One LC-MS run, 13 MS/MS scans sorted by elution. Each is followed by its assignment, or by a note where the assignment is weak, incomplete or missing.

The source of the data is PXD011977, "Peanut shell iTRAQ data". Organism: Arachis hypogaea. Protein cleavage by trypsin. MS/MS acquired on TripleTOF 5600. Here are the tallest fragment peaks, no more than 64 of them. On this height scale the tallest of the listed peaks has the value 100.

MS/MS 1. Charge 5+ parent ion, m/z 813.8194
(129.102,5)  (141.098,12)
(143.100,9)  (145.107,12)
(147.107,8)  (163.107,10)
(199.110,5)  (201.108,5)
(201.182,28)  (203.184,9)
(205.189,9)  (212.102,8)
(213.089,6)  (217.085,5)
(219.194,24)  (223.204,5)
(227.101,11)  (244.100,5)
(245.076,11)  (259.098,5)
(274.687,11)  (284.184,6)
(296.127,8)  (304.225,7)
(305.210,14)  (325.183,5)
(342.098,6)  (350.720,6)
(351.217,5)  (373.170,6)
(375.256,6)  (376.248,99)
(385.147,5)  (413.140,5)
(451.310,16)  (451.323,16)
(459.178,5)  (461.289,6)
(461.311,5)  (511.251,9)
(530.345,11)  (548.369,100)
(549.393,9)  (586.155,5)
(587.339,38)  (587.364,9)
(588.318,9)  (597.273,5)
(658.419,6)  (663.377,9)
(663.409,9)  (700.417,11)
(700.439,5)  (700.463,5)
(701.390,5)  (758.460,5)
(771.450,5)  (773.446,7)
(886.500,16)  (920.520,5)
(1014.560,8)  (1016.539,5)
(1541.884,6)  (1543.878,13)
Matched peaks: 548.369 (y2+), 376.248 (b1+), 587.339 (b3+), 451.323 (y1+), 305.210 (whole tag), 274.687 (y2++), 663.409 (y3+), 658.419 (AGPK(+304.21) internal), 373.170 (TGVD internal), 700.439 (b4+), 920.520 (y6+)
Peptide: (+304.21)-APNLANAGPK(+304.21)PESSSVAQDDEDVDETGVDPK(+304.21)
Confidence: 0.60

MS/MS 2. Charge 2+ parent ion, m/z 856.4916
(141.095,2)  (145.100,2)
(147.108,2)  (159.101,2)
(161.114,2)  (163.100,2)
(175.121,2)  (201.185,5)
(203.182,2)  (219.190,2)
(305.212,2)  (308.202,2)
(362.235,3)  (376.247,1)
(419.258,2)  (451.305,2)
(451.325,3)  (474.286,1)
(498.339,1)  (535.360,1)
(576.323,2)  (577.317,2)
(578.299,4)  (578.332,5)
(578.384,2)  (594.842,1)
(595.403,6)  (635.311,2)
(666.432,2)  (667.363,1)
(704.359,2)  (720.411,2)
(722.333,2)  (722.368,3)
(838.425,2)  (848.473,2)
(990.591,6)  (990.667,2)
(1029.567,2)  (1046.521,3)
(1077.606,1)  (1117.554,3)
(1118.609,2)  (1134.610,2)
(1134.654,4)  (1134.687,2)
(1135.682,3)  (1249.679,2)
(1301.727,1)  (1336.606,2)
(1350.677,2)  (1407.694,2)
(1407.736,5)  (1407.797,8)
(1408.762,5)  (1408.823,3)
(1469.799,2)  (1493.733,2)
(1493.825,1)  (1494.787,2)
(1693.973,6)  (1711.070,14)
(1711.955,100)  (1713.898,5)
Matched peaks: 595.403 (y5+), 990.591 (y9+), 1407.736 (b12-NH3+), 1134.654 (y11+), 578.299 (b3+), 362.235 (b1+), 722.368 (b5+), 175.121 (y1+), 666.432 (y6+), 305.212 (whole tag), 1249.679 (y12+), 704.359 (b5-H2O+), 498.339 (y4+), 667.363 (y13-NH3++)
Peptide: (+304.21)-GTDGSPLNAPPLIR
Confidence: 0.99

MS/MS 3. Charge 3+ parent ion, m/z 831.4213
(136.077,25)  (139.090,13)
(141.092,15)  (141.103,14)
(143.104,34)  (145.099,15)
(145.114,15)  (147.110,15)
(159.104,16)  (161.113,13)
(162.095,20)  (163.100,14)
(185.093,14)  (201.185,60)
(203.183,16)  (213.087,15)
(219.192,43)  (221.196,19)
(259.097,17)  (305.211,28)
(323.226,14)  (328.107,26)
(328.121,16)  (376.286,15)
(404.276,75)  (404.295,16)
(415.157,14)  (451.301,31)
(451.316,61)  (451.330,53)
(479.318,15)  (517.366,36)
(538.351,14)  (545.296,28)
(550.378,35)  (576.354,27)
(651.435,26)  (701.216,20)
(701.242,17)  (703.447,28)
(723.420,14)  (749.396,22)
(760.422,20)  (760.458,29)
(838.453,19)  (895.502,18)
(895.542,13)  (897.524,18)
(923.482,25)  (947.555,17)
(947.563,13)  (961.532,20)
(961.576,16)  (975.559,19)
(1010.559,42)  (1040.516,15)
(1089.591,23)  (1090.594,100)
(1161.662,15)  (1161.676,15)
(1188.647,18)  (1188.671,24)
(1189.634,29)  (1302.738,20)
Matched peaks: 404.276 (b1+), 451.316 (y1+), 1010.559 (b7+), 517.366 (b2+), 550.378 (y2+), 760.458 (b5+), 305.211 (whole tag), 651.435 (y3+), 136.077 (immonium Y), 1089.591 (b8-H2O+), 376.286 (a1+)
Peptide: (+304.21)-VLGEGYSPDDEEDMTVK(+304.21)
Confidence: 0.90

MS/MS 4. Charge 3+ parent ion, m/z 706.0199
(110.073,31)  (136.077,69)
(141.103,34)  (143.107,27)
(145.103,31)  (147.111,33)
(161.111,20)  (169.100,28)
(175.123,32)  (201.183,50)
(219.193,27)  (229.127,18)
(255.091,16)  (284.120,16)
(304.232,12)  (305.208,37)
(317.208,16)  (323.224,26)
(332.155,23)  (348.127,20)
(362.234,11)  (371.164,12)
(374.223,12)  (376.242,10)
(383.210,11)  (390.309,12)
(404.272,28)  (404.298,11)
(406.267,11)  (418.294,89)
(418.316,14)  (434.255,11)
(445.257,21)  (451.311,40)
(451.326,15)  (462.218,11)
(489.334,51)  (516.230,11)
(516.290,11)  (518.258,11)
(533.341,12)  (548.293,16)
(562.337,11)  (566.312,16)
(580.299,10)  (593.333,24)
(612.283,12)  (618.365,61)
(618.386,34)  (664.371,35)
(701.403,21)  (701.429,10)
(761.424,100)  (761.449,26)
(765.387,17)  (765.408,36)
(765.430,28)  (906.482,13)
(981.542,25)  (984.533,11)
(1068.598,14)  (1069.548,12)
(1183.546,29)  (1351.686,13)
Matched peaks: 761.424 (y7+), 418.294 (b1+), 136.077 (immonium Y), 489.334 (b2+), 765.408 (b4+), 664.371 (y6+), 618.386 (b3+), 1183.546 (y11+), 593.333 (y5+), 229.127 (y2-NH3+), 284.120 (PAD internal), 1351.686 (y13+), 390.309 (a1+)
Peptide: (+304.21)-LAEM(+15.99)PADSGYPAYLAAR
Confidence: 0.90

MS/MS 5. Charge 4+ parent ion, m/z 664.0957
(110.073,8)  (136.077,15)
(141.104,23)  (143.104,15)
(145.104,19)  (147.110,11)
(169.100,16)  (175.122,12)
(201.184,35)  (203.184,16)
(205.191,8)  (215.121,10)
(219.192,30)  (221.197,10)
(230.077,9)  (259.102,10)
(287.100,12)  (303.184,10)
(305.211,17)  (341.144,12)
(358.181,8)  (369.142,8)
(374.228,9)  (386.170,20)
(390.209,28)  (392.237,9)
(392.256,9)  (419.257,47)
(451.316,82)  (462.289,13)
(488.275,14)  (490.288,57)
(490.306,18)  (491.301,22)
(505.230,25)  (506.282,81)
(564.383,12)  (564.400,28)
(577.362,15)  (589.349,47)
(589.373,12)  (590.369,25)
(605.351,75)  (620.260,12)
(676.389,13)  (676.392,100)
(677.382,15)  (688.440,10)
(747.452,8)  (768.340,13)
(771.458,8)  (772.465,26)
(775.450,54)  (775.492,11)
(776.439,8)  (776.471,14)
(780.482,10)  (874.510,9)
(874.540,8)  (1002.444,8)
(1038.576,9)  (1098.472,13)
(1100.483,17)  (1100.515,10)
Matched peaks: 676.392 (b4+), 451.316 (y1+), 506.282 (b2+), 605.351 (b3+), 775.450 (b5+), 564.400 (y2+), 305.211 (whole tag), 577.362 (a3+), 488.275 (b2-H2O+), 780.482 (y4+), 392.237 (b1+), 1038.576 (y6+), 874.540 (b6+)
Peptide: (+304.21)-SNVAVVGDNVEQVEESEIK(+304.21)
Confidence: 0.99

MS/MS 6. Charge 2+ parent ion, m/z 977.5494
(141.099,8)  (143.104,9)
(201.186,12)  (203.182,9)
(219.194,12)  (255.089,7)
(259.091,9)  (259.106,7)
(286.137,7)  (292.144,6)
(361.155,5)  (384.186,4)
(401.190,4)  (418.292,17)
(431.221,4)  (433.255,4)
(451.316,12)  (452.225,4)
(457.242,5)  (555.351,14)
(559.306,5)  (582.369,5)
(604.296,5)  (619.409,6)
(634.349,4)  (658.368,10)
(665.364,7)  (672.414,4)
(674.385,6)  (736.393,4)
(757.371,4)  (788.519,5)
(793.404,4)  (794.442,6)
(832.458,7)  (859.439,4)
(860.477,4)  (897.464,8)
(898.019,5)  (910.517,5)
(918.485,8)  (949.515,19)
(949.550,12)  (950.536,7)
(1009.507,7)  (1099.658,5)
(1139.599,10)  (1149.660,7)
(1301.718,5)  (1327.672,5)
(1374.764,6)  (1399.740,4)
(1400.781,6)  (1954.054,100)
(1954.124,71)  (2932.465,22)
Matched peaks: 418.292 (b1+), 555.351 (b2+), 451.316 (y1+), 1139.599 (y7+), 897.464 (y5+), 582.369 (y2+), 1399.740 (y9+)
Peptide: (+304.21)-LHLFELEGEMK(+304.21)
Confidence: 0.90

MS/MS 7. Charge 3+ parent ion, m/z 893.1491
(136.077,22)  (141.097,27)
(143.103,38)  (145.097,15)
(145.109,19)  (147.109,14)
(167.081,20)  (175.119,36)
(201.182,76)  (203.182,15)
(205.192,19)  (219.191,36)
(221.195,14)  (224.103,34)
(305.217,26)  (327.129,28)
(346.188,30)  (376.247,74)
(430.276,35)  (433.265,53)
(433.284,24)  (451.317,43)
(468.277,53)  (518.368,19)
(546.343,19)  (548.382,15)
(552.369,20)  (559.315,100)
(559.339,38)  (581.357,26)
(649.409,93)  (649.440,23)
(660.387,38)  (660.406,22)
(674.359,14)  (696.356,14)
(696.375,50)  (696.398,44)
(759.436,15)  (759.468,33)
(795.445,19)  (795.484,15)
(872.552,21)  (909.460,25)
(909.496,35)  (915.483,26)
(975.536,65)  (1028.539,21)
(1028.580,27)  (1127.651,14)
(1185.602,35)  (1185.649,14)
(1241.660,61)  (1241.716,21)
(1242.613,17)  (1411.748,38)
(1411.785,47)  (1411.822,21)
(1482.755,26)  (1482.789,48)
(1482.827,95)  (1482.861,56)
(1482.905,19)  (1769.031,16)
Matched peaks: 649.409 (y3+), 975.536 (y6+), 468.277 (b1+), 696.398 (b3+), 451.317 (y1+), 1185.602 (b7+), 909.496 (b5+), 327.129 (PND internal), 581.357 (b2+), 136.077 (immonium Y), 552.369 (y2+), 795.445 (b4+), 1242.613 (b8+)
Peptide: (+304.21)-YIDVNFEGPSLYPNDPTK(+304.21)
Confidence: 0.99
Another precursor seems to contribute: (+304.21)-AGINVIQIDEAALR (2+), giving 175.119 (y1+), 430.276 (y4+), 559.315 (y5+), 759.468 (b5+), 872.552 (b6+), 915.483 (y8+), 1411.785 (y13+)

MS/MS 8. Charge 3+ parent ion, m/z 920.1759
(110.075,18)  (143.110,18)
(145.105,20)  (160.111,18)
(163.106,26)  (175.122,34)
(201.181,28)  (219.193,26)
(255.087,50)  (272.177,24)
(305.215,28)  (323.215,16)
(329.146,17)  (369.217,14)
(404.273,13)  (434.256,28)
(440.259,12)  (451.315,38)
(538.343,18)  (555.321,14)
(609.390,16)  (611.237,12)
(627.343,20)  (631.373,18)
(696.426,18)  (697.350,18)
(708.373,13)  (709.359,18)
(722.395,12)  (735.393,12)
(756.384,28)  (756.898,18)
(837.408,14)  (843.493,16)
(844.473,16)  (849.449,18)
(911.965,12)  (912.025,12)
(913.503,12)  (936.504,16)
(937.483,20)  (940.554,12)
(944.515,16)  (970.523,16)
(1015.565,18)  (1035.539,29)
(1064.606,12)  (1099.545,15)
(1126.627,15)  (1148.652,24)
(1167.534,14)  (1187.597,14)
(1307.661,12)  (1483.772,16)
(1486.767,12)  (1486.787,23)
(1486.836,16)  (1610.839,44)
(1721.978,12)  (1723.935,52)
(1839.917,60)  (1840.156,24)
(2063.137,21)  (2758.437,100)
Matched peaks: 1723.935 (b9+), 1610.839 (b8+), 1035.539 (y9+), 434.256 (b1+), 305.215 (whole tag), 756.384 (b7++), 1148.652 (y10+), 627.343 (b5++), 837.408 (y7+), 708.373 (y6+)
Peptide: (+304.21)-EK(+304.21)EEEEEVLVVEGISFER
Confidence: 0.90

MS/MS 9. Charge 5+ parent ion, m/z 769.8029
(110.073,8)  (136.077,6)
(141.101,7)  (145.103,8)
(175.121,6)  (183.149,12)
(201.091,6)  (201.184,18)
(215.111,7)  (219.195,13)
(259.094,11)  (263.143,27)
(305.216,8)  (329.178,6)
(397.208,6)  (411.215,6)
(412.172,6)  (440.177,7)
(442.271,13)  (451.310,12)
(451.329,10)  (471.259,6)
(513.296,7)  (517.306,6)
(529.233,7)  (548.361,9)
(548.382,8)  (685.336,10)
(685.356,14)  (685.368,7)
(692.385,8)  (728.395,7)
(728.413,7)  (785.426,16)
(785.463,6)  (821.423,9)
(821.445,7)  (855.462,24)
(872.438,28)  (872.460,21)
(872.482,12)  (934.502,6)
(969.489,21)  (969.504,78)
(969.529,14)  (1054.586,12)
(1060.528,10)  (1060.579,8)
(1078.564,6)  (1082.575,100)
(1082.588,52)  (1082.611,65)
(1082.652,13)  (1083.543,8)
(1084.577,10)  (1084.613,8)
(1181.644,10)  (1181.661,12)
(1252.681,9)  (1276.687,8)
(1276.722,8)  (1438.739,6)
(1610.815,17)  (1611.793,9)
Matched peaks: 969.504 (b7+), 1082.588 (b8+), 855.462 (b6+), 872.460 (y9+), 785.426 (y8+), 685.356 (b4+), 442.271 (b1+), 1181.661 (b9+), 1252.681 (b10+), 110.073 (immonium H), 728.413 (y7+), 215.111 (y2-NH3+), 175.121 (y1+), 517.306 (y5+), 1438.739 (y29++)
Peptide: (+304.21)-HAGDLGNIVANADGVAEATIVDNQIPLSGPNSVVGR
Confidence: 0.90

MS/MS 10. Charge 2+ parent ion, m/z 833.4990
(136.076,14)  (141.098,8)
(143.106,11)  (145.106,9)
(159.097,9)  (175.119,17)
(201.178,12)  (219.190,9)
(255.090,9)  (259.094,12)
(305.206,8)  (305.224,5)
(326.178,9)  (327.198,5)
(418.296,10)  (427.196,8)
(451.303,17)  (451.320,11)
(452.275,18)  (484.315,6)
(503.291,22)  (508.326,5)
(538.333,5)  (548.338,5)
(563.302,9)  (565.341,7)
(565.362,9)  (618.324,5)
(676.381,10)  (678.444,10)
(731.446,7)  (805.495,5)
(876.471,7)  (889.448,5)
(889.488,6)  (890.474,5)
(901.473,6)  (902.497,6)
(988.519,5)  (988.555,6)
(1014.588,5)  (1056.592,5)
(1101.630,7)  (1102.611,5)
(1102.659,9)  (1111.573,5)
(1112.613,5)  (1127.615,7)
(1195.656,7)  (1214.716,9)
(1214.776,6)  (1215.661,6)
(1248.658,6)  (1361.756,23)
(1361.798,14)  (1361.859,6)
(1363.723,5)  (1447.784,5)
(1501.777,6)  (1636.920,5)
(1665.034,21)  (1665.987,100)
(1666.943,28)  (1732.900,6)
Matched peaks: 1665.987 (precursor+), 1361.756 (b10-NH3+), 503.291 (y4+), 452.275 (b1+), 175.119 (y1+), 678.444 (b3+), 1214.716 (y11+), 565.362 (b2+), 1101.630 (y10+), 889.488 (y8+), 988.555 (y9+), 618.324 (y5+)
Peptide: (+304.21)-FILVGTLDNTLR
Confidence: 0.99

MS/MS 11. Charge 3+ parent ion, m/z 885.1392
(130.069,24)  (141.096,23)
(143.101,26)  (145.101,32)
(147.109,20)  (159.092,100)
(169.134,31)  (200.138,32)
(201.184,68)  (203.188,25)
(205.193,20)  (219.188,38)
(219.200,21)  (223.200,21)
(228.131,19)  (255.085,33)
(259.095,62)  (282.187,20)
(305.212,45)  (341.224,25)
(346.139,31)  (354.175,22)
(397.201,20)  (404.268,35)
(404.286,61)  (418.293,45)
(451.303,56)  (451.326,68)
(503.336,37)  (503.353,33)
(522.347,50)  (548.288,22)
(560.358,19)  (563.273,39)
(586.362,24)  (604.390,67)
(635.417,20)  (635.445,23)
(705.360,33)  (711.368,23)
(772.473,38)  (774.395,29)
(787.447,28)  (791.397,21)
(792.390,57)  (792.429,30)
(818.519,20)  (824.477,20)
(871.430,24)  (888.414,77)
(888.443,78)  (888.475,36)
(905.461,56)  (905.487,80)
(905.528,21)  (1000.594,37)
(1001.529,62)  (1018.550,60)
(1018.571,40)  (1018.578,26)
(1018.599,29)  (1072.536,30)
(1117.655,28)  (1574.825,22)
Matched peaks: 905.487 (b6+), 888.443 (y8+), 1001.529 (y9+), 792.390 (b5+), 418.293 (b1+), 305.212 (whole tag), 1018.571 (b7+), 563.273 (y5+), 705.360 (b4+), 774.395 (b5-H2O+), 1117.655 (b8+), 871.430 (y8-NH3+), 791.397 (y7+)
Peptide: (+304.21)-IDGDSIIVMDAFALPVEGTETR
Confidence: 0.90

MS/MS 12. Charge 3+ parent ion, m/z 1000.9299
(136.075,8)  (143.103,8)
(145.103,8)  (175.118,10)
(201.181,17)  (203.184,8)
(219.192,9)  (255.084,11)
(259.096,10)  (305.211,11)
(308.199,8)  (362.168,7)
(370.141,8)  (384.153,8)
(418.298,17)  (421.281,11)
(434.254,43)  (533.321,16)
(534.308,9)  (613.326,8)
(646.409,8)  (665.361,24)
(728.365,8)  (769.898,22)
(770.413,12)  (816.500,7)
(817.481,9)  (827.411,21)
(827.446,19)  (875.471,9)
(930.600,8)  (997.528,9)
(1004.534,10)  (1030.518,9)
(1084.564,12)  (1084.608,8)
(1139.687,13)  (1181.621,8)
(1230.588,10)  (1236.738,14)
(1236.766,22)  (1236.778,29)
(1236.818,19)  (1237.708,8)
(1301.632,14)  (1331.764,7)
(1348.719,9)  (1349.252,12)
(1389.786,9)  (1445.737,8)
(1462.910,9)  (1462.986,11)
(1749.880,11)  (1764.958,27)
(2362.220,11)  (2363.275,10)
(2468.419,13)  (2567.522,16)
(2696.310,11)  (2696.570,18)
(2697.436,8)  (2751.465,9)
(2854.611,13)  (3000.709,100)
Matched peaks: 3000.709 (precursor+), 434.254 (b1+), 1764.958 (b12+), 1236.766 (y11+), 769.898 (b10++), 2567.522 (y22+), 533.321 (b2+), 2468.419 (y21+), 421.281 (ILPP internal), 305.211 (whole tag), 175.118 (y1+), 1462.910 (y13+), 136.075 (immonium Y), 646.409 (b3+), 1084.608 (b16-NH3++), 816.500 (y7+)
Peptide: (+304.21)-EVLTYIERDDILPPIIVLQTLSR
Confidence: 0.90

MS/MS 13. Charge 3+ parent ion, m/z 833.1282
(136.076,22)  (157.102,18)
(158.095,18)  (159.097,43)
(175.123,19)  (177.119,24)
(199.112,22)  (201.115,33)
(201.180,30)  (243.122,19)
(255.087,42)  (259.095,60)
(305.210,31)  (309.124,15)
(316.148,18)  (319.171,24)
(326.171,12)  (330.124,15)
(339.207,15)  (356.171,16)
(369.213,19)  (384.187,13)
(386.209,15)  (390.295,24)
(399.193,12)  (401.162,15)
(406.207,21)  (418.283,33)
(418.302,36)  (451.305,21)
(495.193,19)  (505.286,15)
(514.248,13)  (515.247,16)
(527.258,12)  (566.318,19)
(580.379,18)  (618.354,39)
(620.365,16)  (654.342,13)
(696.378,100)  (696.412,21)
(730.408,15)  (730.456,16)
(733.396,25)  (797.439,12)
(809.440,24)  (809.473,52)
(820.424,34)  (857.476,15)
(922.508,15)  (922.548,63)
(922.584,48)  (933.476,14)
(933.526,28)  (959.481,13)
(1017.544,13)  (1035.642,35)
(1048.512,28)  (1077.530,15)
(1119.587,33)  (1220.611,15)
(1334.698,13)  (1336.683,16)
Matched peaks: 696.378 (b3+), 922.548 (b5+), 809.473 (b4+), 618.354 (y6+), 418.302 (b1+), 1035.642 (b6+), 820.424 (y8+), 305.210 (whole tag), 1048.512 (y10+), 733.396 (y7+), 390.295 (a1+), 319.171 (y3+), 136.076 (immonium Y), 406.207 (y4+), 158.095 (y1-NH3+), 1220.611 (y12+)
Peptide: (+304.21)-LYDLLLQNTADLSDLVSSGR
Confidence: 0.99